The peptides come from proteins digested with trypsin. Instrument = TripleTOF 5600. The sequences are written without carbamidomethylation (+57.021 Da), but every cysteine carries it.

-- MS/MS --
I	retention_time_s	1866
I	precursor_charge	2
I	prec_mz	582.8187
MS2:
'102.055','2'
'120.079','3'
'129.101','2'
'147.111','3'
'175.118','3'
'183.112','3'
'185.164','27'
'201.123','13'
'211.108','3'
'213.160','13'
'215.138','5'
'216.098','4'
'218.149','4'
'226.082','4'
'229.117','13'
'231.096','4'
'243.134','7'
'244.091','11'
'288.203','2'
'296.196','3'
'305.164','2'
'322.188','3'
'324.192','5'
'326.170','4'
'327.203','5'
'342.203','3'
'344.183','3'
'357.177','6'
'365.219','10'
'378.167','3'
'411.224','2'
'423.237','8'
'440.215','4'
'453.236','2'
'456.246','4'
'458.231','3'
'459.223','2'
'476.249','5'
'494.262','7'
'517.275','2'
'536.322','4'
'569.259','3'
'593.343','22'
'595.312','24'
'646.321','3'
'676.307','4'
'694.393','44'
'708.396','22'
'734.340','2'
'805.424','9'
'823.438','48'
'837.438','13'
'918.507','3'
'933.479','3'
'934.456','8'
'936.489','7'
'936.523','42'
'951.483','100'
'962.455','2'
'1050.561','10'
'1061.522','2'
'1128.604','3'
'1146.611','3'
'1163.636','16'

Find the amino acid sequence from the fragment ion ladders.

Precursor m/z 582.8187, charge 2+, neutral mass 1163.623 Da.

y ladder, starting at 19.018 for water plus a proton, read from the C-terminus:
y1 175.118: +156.100 = R
y2 322.188: +147.070 = F
y3 423.237: +101.049 = T
y4 536.322: +113.085 = L/I
y5 593.343: +57.021 = G
y6 694.393: +101.050 = T
y7 823.438: +129.045 = E
y8 936.523: +113.085 = L/I
Taking the last y ion from MH+ leaves 228.11 = tentatively D + L/I, or E + V, or M + P, order unknown

b series from the N-terminal end, starting value H+ (1.007):
b2 229.117: +228.110 = tentatively D + L/I, or E + V, or M + P, order unknown
b3 342.203: +113.086 = L/I

So far the sequence reads (228.110 Da)LETGLTFR, with masses in place of the unread parts. Read L as L or I.

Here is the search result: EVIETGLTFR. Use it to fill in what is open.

228.110 = EV (calculated 228.111)
The peptide's calculated mass is 1163.619 Da.

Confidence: 99%
Fragment assignments: 175.118 y1+ | 322.188 y2+ | 423.237 y3+ | 536.322 y4+ | 593.343 y5+ | 694.393 y6+ | 823.438 y7+ | 936.523 y8+ | 229.117 b2+ | 342.203 b3+ | 305.164 y2-NH3+ | 805.424 y7-H2O+ | 918.507 y8-H2O+ | 211.108 b2-H2O+ | 324.192 b3-H2O+ | 453.236 b4-H2O+ | 102.055 a1+ | 201.123 a2+ | 326.170 internal IET-H2O | 344.183 internal IET | 120.079 imm. F